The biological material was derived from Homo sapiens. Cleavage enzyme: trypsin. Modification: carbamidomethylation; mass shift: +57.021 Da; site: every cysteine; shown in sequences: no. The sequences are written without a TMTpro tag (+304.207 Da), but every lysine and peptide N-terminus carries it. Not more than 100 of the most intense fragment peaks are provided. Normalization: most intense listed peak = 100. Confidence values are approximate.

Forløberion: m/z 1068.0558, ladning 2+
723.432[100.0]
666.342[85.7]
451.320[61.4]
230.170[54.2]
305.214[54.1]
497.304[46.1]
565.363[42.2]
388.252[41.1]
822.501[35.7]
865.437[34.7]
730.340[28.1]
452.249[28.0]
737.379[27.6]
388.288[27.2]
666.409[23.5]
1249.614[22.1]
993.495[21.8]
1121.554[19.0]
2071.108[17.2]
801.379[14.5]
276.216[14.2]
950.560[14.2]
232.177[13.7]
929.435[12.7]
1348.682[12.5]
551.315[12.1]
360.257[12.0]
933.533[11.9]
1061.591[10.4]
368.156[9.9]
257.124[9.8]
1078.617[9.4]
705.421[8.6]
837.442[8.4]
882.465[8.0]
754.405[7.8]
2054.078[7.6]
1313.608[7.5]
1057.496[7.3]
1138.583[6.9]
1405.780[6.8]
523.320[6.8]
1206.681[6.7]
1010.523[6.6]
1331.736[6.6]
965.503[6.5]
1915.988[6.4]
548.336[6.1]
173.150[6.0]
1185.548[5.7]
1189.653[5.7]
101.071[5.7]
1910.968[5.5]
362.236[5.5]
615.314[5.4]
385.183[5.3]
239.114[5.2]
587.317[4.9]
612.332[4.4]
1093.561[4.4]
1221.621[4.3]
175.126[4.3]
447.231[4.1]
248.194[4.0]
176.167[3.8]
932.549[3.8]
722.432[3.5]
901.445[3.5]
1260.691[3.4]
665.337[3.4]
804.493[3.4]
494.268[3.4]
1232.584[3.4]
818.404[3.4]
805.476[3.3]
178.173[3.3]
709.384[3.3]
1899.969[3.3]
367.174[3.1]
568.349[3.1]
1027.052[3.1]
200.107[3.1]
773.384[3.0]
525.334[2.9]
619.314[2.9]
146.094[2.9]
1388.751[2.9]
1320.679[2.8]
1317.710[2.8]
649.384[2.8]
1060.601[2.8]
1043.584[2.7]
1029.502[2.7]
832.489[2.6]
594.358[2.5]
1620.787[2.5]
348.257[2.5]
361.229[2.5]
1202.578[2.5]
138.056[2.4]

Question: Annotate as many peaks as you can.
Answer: 101.071 imm. Q | 305.214 cleaved tag | 385.183 internal-QQQ | 451.320 y1 | 452.249 b1 | 548.336 y2-NH3 | 551.315 b2-CH4SO | 565.363 y2 | 587.317 a2 | 615.314 b2 | 649.384 y3-NH3 | 666.342 b3-CH4SO | 666.409 y3 | 705.421 y4-H2O | 723.432 y4 | 730.340 b3 | 737.379 b4-CH4SO | 773.384 a4 | 801.379 b4 | 804.493 y5-H2O | 805.476 y5-NH3 | 822.501 y5 | 865.437 b5-CH4SO | 901.445 a5 | 929.435 b5 | 932.549 y6-H2O | 933.533 y6-NH3 | 950.560 y6 | 993.495 b6-CH4SO | 1029.502 a6 | 1057.496 b6 | 1060.601 y7-H2O | 1061.591 y7-NH3 | 1078.617 y7 | 1121.554 b7-CH4SO | 1185.548 b7 | 1189.653 y8-NH3 | 1206.681 y8 | 1249.614 b8-CH4SO | 1313.608 b8 | 1317.710 y9-NH3 | 1348.682 b9-CH4SO | 1388.751 y10-NH3 | 1405.780 y10 | 1620.787 b12-CH4SO

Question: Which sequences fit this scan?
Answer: M(ox)YDAQQQQVGTNK
Confidence: 0.99